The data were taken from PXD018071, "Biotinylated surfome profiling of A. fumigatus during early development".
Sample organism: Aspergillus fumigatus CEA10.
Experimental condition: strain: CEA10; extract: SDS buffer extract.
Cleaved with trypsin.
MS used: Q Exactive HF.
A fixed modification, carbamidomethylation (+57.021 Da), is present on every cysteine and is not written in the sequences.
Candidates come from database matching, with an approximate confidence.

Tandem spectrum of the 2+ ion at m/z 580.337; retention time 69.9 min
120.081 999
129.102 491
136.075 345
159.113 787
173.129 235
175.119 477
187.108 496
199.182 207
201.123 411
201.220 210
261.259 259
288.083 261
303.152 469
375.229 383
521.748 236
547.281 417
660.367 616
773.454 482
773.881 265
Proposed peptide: SVSLLLGDTVR (prob. 0.99)
Modifications: none
Molecular formula: C50H90N14O17
Monoisotopic mass: 1158.6608 Da
Bonds covered: 6 of 10
Species: Aspergillus fumigatus
Stretches of unproven order: S1-V2, S3-L4, G7-D8, T9-V10
Peak annotations: 159.113 a2; 173.129 internal-SL-CO; 175.119 y1; 187.108 b2; 201.123 internal-SL; 375.229 y3; 547.281 y5; 660.367 y6; 773.454 y7